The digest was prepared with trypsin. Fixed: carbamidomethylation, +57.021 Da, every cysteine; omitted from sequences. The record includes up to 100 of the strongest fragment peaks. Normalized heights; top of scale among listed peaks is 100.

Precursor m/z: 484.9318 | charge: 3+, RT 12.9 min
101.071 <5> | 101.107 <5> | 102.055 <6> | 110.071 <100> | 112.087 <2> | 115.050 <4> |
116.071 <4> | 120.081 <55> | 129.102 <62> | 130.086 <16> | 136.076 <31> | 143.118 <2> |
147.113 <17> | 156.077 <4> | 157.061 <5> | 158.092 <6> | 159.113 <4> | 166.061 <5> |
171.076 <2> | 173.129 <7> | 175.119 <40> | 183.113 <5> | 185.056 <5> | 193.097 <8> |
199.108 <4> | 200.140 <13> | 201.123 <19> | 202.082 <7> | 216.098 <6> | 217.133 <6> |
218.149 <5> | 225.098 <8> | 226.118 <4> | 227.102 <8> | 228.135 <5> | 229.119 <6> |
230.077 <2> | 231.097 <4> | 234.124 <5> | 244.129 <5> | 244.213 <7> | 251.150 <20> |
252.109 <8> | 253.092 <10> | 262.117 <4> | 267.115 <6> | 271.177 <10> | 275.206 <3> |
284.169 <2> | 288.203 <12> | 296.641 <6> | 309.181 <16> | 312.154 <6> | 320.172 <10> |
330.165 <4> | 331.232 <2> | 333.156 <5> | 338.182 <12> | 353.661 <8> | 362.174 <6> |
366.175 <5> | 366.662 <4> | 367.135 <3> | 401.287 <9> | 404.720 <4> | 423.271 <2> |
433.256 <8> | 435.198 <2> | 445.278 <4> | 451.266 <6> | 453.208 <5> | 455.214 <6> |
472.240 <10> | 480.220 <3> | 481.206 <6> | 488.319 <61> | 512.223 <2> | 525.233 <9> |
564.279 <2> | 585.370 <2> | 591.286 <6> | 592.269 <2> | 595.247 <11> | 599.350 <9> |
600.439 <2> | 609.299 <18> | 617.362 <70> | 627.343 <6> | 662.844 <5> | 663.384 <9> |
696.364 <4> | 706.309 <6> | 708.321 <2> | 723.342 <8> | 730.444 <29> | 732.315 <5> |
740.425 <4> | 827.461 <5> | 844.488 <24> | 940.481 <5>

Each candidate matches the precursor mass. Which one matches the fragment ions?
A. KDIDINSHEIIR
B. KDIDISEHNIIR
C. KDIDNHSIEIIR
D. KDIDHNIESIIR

Candidate D, KDIDHNIESIIR. The number of matched b and y ions is 6 for A, 6 for B, 9 for C and 14 for D.

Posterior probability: 0.99
Identified fragments: y1 = 175.119, y2 = 288.203, y3 = 401.287, y4 = 488.319, y5 = 617.362, y5^2 = 309.181, y6 = 730.444, y7 = 844.488, y11^2 = 662.844, b2 = 244.129, b4 = 472.240, b5 = 609.299, b6 = 723.342, b6^2 = 362.174, y1-17 = 158.092, y2-17 = 271.177, y5-18 = 599.350, y7-17 = 827.461, b2-18 = 226.118, b2-17 = 227.102, b4-17 = 455.214, b5-18 = 591.286, b5-17 = 592.269, b5-17^2 = 296.641, b6-17 = 706.309, b6-17^2 = 353.661, a1 = 101.107, SI-28 internal = 173.129, SI-18 internal = 183.113, NI-28 internal = 200.140, SI internal = 201.123, DH-28 internal = 225.098, NI internal = 228.135, DI internal = 229.119, HN internal = 252.109, DH internal = 253.092, IES-18 internal = 312.154, IES internal = 330.165, IDH internal = 366.175, DHN internal = 367.135, IDHN internal = 480.220, DIDH internal = 481.206, E immonium = 102.055, H immonium = 110.071, R-17 immonium = 112.087
Further peaks fit a co-eluting peptide: DREHGHYATPIAFNLAK [z=4] - y1 = 147.113, y2 = 218.149, y3 = 331.232, y4 = 445.278, y6 = 663.384, b6 = 732.315